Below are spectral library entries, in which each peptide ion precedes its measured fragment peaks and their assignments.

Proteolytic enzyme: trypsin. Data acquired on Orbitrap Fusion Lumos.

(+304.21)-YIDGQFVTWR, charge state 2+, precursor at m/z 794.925
(175.119 m/z, 127) = y1
(226.822 m/z, 145)
(230.170 m/z, 61)
(232.177 m/z, 21)
(260.139 m/z, 24) = int TW-CO
(288.135 m/z, 41) = int TW
(301.114 m/z, 15) = int DGQ
(305.214 m/z, 52) = cleaved tag
(327.145 m/z, 23)
(333.155 m/z, 31) = int GQF
(344.171 m/z, 63) = y2-NH3
(361.197 m/z, 46) = y2
(385.721 m/z, 20)
(388.288 m/z, 16)
(414.199 m/z, 17) = int IDGQ
(418.299 m/z, 58)
(427.208 m/z, 17)
(440.282 m/z, 77) = a1
(445.219 m/z, 50) = y3-NH3
(451.320 m/z, 24)
(462.245 m/z, 62) = y3
(468.278 m/z, 197) = b1
(514.771 m/z, 22)
(517.367 m/z, 33)
(561.315 m/z, 26) = y4
(581.361 m/z, 79) = b2
(586.384 m/z, 16)
(604.399 m/z, 41)
(696.317 m/z, 15)
(696.388 m/z, 212) = b3
(708.386 m/z, 38) = y5
(753.409 m/z, 40) = b4
(770.434 m/z, 17)
(772.915 m/z, 41)
(785.919 m/z, 43) = prec-H2O++
(849.437 m/z, 34)
(853.471 m/z, 26) = a5
(875.453 m/z, 24) = y7-H2O
(876.436 m/z, 18) = y7-NH3
(881.468 m/z, 221) = b5
(893.461 m/z, 1000) = y7
(991.466 m/z, 27) = y8-NH3
(1000.543 m/z, 23) = a6
(1008.487 m/z, 89) = y8
(1028.537 m/z, 131) = b6
(1121.572 m/z, 126) = y9
(1127.605 m/z, 64) = b7
(1171.613 m/z, 15)
(1210.640 m/z, 25) = b8-H2O
(1228.660 m/z, 39) = b8
(1284.642 m/z, 59)
(1341.667 m/z, 35)
(1357.665 m/z, 35)
(1359.684 m/z, 105)
(1385.686 m/z, 17)
(1387.697 m/z, 25)
(1389.699 m/z, 39)
(1411.683 m/z, 59)
(1414.703 m/z, 57)
(1416.700 m/z, 141)
(1427.706 m/z, 250)
(1429.708 m/z, 541)
(1431.719 m/z, 462)
(1433.724 m/z, 957)
Certainty: 99%

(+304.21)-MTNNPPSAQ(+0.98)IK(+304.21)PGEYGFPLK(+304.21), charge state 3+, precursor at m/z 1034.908
(226.815 m/z, 346)
(226.831 m/z, 191)
(230.170 m/z, 244)
(305.213 m/z, 242) = cleaved tag
(383.196 m/z, 43)
(388.286 m/z, 175)
(408.259 m/z, 109) = a1
(436.254 m/z, 302) = b1
(451.318 m/z, 433) = y1
(461.303 m/z, 50)
(504.331 m/z, 41)
(506.335 m/z, 80)
(537.301 m/z, 104) = b2
(564.403 m/z, 54) = y2
(623.345 m/z, 44) = a3
(651.343 m/z, 210) = b3
(660.453 m/z, 59)
(661.455 m/z, 1000) = y3
(737.389 m/z, 143) = a4
(748.362 m/z, 83) = b4-NH3
(765.387 m/z, 878) = b4
(767.380 m/z, 56)
(780.450 m/z, 66)
(808.524 m/z, 100) = y4
(865.542 m/z, 198) = y5
(872.509 m/z, 143) = y10++
(873.016 m/z, 190) = y10++ 13C
(882.999 m/z, 77)
(887.983 m/z, 91) = b11-NH3++
(896.497 m/z, 507) = b11++
(930.560 m/z, 57) = int PSAQ(+0.98)IK(+304.21)
(993.583 m/z, 43) = y12++
(1027.604 m/z, 195)
(1029.576 m/z, 206)
(1038.555 m/z, 54)
(1092.605 m/z, 51)
(1121.141 m/z, 49) = y15++
(1121.638 m/z, 80) = y15++ 13C
(1148.093 m/z, 53) = b16++
(1154.599 m/z, 57)
(1157.639 m/z, 45) = y7
(1161.171 m/z, 41)
(1169.668 m/z, 248) = y16++
(1208.138 m/z, 48)
(1221.627 m/z, 53) = b17++
(1222.139 m/z, 104) = b17++ 13C
(1246.601 m/z, 122) = b9
(1310.724 m/z, 47)
(1311.723 m/z, 732) = y9
(1356.750 m/z, 45)
(1359.694 m/z, 81) = b10
(1464.787 m/z, 88)
(1473.298 m/z, 113)
(1473.792 m/z, 392)
(1474.798 m/z, 419)
(1588.904 m/z, 51)
(1634.859 m/z, 79)
(1636.864 m/z, 55)
(1637.865 m/z, 72)
(1744.025 m/z, 59) = y10
(1791.970 m/z, 83) = b11
(2182.224 m/z, 64)
(2183.188 m/z, 65)
(2981.360 m/z, 93)
Certainty: 98%

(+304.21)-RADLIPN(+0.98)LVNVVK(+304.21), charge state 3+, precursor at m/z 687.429
(213.087 m/z, 43) = int PN(+0.98)
(213.160 m/z, 34) = int LV
(214.119 m/z, 86) = int VN
(226.822 m/z, 843)
(226.836 m/z, 50)
(230.170 m/z, 71)
(279.157 m/z, 36)
(283.585 m/z, 34)
(291.186 m/z, 45)
(305.214 m/z, 107) = cleaved tag
(324.193 m/z, 357) = b3++
(356.190 m/z, 51)
(356.693 m/z, 79)
(365.196 m/z, 63)
(366.200 m/z, 81)
(380.243 m/z, 49)
(380.734 m/z, 190) = b4++
(388.287 m/z, 41)
(423.280 m/z, 143)
(437.277 m/z, 285) = b5++
(451.320 m/z, 650) = y1
(463.759 m/z, 151)
(464.259 m/z, 192)
(473.263 m/z, 54)
(486.304 m/z, 68)
(507.325 m/z, 58)
(538.351 m/z, 63)
(543.316 m/z, 1000) = b7++
(550.388 m/z, 584) = y2
(594.367 m/z, 76) = y8++
(599.860 m/z, 308) = b8++
(626.387 m/z, 102)
(630.350 m/z, 67) = b3-NH3
(647.379 m/z, 173) = b3
(649.393 m/z, 114) = b9++
(649.453 m/z, 135) = y3
(649.895 m/z, 117) = b9++ 13C
(706.413 m/z, 337) = b10++
(745.458 m/z, 49)
(746.471 m/z, 48) = y4-NH3
(756.449 m/z, 85) = y11-NH3++
(760.465 m/z, 141) = b4
(763.498 m/z, 205) = y4
(845.553 m/z, 139) = a5
(856.523 m/z, 78) = b5-NH3
(862.567 m/z, 67) = y5
(873.544 m/z, 288) = b5
(893.481 m/z, 43)
(925.486 m/z, 45)
(926.500 m/z, 65)
(928.511 m/z, 33)
(950.572 m/z, 85)
(953.584 m/z, 43)
(957.015 m/z, 38)
(965.552 m/z, 33)
(975.654 m/z, 156) = y6
(1085.626 m/z, 257) = b7
(1187.722 m/z, 53) = y8
(1198.713 m/z, 103) = b8
(1213.675 m/z, 46)
(1214.674 m/z, 78)
(1217.681 m/z, 71)
Certainty: 98%

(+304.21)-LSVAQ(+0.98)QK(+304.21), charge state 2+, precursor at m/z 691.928
(226.822 m/z, 301)
(230.170 m/z, 223)
(232.177 m/z, 63)
(233.180 m/z, 86)
(304.231 m/z, 21)
(305.214 m/z, 246) = cleaved tag
(311.296 m/z, 23)
(388.288 m/z, 96)
(390.303 m/z, 212) = a1
(418.298 m/z, 541) = b1
(420.214 m/z, 28)
(451.319 m/z, 445) = y1
(453.712 m/z, 21)
(477.034 m/z, 26)
(484.781 m/z, 32)
(487.323 m/z, 33) = b2-H2O
(505.330 m/z, 378) = b2
(539.453 m/z, 24)
(539.824 m/z, 22)
(562.355 m/z, 57) = y2-NH3
(576.353 m/z, 23)
(576.404 m/z, 127) = a3
(579.378 m/z, 354) = y2
(582.387 m/z, 22)
(586.388 m/z, 92) = b3-H2O
(604.398 m/z, 323) = b3
(622.329 m/z, 42)
(649.419 m/z, 60)
(675.436 m/z, 306) = b4
(682.923 m/z, 123) = prec-H2O++
(683.409 m/z, 38) = prec-NH3++
(708.420 m/z, 340) = y3
(776.478 m/z, 51) = a5
(779.457 m/z, 481) = y4
(804.480 m/z, 370) = b5
(805.417 m/z, 33)
(808.435 m/z, 36)
(810.442 m/z, 26)
(821.501 m/z, 26)
(878.524 m/z, 157) = y5
(887.515 m/z, 23)
(904.540 m/z, 37) = a6
(918.513 m/z, 28)
(921.520 m/z, 22)
(924.524 m/z, 28)
(932.538 m/z, 221) = b6
(933.526 m/z, 27)
(950.548 m/z, 112)
(965.558 m/z, 465) = y6
(1078.643 m/z, 165)
(1150.682 m/z, 74)
(1153.687 m/z, 172)
(1204.699 m/z, 106)
(1207.711 m/z, 88)
(1220.723 m/z, 88)
(1221.714 m/z, 659)
(1222.713 m/z, 1000)
(1225.724 m/z, 983)
(1227.731 m/z, 808)
Certainty: 99%